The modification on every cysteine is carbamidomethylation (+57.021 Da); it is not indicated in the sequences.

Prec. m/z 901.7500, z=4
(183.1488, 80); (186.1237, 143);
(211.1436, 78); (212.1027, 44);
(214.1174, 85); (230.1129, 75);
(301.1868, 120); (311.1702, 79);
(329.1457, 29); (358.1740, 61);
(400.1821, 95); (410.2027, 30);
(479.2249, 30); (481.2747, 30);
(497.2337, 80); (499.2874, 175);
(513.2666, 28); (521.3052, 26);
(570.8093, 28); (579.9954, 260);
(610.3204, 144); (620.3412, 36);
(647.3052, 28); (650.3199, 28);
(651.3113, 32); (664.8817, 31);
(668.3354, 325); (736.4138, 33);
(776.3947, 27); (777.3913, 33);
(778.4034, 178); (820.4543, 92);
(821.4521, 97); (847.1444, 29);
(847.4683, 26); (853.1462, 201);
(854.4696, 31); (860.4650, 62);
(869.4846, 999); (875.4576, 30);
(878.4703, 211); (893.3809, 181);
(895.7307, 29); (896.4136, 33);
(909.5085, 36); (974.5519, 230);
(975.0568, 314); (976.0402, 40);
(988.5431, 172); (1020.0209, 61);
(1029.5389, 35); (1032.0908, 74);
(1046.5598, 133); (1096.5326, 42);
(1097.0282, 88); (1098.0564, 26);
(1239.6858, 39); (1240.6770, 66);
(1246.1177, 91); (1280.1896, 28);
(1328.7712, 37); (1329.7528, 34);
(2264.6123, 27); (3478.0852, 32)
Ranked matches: {"TQQPNVPIPAPPSSQLPIPPSQPAQLALHVPTPGK picked at isotope +1": "probable"}
PTMs: none
Elemental formula: C164H264N44O47
Monoisotopic mass: 3601.9621 Da
Explained intensity: 72%
Bond coverage: 11 of 34
Order taken from the database: T1-Q2, P4-V6, P7-I8, P9-A10, S13-L16, P17-I18, P19-Q22, P23-V30, P31-T32, P33-K35
Ions assigned: 183.1488: internal-PI-CO | 186.1237: y2-H2O | 211.1436: internal-PI | 212.1027: b2-H2O | 214.1174: internal-NV | 230.1129: b2 | 301.1868: y3 | 311.1702: internal-PNV | 358.1740: b3 | 400.1821: internal-PSSQ | 410.2027: internal-PPSQ | 481.2747: y5-H2O | 497.2337: internal-PPSSQ | 499.2874: y5 | 513.2666: internal-PSSQL | 521.3052: internal-PNVPI | 579.9954: y17³⁺ | 610.3204: internal-PPSSQL | 620.3412: internal-PIPPSQ | 650.3199: b6-H2O | 651.3113: b6-NH3 | 664.8817: y13²⁺ | 668.3354: b6 | 853.1462: y25³⁺ | 860.4650: b8-H2O | 869.4846: y17²⁺ | 878.4703: b8 | 974.5519: y19²⁺ | 975.0568: y19²⁺ M+1 | 1029.5389: b10-NH3 | 1046.5598: b10 | 1240.6770: b12 | 1328.7712: y13

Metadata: Sample organism: Homo sapiens. Proteins were digested with trypsin. The peptide ions were fragmented by HCD.